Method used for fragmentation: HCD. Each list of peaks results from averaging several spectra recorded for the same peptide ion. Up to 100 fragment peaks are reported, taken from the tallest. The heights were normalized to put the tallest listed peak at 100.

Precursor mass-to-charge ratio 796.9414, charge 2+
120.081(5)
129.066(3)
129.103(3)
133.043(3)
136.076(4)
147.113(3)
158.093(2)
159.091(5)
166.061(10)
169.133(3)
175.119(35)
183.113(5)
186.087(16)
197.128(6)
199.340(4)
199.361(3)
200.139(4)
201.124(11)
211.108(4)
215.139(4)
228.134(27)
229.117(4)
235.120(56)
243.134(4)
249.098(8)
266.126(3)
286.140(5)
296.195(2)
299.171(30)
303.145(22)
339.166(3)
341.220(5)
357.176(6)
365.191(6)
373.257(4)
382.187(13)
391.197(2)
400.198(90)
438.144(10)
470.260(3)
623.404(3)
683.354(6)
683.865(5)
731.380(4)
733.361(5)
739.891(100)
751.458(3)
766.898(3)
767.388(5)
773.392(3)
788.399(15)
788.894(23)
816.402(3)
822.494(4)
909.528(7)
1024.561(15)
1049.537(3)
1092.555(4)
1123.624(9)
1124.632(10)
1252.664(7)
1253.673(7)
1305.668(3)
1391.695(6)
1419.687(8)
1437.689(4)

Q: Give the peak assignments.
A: 175.119: y1 +R; 373.257: y3 +VV; 623.404: y5 +HL; 751.458: y6 +Q; 822.494: y7 +A; 909.528: y8 +S; 1024.561: y9 +D; 1123.624: y10 +V; 1252.664: y11 +E; 228.134: b2 +LN; 341.220: b3 +L; 470.260: b4 +E; 158.093: y1-NH3; 211.108: b2-NH3; 200.139: a2; 339.166: internal-NLE-H2O; 357.176: internal-NLE; 1124.632: y10 13C; 1253.673: y11 13C

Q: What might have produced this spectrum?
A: LNLEVDSAQHLVVR
Assignment confidence: 0.99
Could also be: none

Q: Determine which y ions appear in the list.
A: y1, y3, y5, y6, y7, y8, y9, y10 and y11.

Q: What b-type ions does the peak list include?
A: b2, b3 and b4.

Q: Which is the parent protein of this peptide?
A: Regulatory ATPase RavA (ravA, P31473), residues 410 to 423.

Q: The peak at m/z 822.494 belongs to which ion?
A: m/z 822.494 is identified as y7, representing the last 7 residues (AQHLVVR), charge 1+.